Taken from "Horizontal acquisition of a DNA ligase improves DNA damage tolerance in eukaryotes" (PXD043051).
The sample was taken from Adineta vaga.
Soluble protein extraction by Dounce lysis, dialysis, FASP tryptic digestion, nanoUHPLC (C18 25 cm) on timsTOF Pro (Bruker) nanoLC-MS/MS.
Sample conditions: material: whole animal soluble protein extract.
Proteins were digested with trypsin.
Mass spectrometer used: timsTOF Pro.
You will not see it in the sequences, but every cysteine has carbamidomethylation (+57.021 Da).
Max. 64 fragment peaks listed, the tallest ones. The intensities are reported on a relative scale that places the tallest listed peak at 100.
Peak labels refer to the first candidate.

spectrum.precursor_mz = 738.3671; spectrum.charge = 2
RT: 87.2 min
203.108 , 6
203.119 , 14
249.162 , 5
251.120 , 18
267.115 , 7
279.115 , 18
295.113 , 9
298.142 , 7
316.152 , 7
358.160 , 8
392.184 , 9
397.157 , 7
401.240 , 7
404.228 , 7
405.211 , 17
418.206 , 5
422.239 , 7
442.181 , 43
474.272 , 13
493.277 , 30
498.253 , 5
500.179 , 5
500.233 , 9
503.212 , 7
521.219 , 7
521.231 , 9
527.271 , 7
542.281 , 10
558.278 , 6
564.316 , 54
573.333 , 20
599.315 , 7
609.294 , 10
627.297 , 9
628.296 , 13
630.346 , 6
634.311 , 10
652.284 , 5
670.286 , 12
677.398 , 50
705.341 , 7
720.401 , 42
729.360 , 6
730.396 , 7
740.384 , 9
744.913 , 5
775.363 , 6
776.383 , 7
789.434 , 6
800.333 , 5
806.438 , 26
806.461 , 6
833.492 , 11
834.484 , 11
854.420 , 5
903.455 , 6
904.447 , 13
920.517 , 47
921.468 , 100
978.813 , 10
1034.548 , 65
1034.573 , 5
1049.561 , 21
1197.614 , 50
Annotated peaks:
422.239	y3 +QFK
493.277	y4 +A
564.316	y5 +A
677.398	y6 +L
806.438	y7 +E
921.468	y8 +D
1034.548	y9 +L
1197.614	y10 +Y
599.315	y10²⁺
279.115	b2 +FM
442.181	b3 +Y
670.286	b5 +LD
404.228	y3-H2O
405.211	y3-NH3
903.455	y8-H2O
904.447	y8-NH3
652.284	b5-H2O
251.120	a2
729.360	precursor-H2O²⁺
267.115	internal-MY-CO
295.113	internal-MY
358.160	internal-LDE
392.184	internal-YLD
418.206	internal-AAQF
Likeliest peptide: FMYLDELAAQFK (prob. 0.99)
Modifications: none
Molecular formula: C70H102N14O19S
Theoretical neutral mass: 1474.7166 Da
Share of listed intensity explained: 58%
Bonds covered: 8 of 11
Residues whose order the peaks leave open: F1-M2, Q10-K12